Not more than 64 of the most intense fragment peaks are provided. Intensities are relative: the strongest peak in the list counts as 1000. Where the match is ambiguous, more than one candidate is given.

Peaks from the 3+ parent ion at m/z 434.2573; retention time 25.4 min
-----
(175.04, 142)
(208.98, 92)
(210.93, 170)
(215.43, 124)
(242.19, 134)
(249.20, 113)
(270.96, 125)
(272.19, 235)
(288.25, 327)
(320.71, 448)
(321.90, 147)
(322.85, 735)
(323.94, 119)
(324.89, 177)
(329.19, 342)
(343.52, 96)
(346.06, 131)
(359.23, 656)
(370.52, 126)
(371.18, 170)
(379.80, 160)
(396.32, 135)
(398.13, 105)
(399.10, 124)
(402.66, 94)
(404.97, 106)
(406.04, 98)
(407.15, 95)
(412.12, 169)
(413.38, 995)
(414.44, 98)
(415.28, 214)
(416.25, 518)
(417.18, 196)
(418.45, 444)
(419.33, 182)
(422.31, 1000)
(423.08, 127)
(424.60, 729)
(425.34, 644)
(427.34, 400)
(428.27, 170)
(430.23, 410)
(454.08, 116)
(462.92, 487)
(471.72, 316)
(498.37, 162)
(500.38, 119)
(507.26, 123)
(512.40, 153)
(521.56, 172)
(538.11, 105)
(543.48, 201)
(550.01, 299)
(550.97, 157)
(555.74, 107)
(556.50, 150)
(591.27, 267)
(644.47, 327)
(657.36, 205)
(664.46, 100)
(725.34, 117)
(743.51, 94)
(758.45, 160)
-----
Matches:
1. LKGQTETLAAIR - 0.99
Mods: none | Precursor error: -0.8 ppm | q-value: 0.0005 | Precursor neutral mass: 1299.750 Da
What each peak is: b2 242.19; y2 288.25; y6 2+ 322.85; b6 2+ 329.19; y3 359.23; b7 2+ 379.80; b4 427.34; y4 430.23; b9-H2O 2+ 462.92; b9 2+ 471.72; a5 500.38; b10 2+ 507.26; y5 543.48; y6 644.47; b6 657.36; b7 758.45

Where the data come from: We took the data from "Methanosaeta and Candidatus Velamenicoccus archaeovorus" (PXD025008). Sample conditions: run type: fraction series; organism: Methanosaeta and Candidatus Velamenicoccus archaeovorus (enrichment culture); material: cells; medium: methanogenic medium with limonene as carbon source; fraction: gel slice 01. The proteins had been digested by trypsin. Spectra were recorded on LTQ Orbitrap Velos using CID fragmentation. The fragment scans are low resolution (about ±0.5 m/z).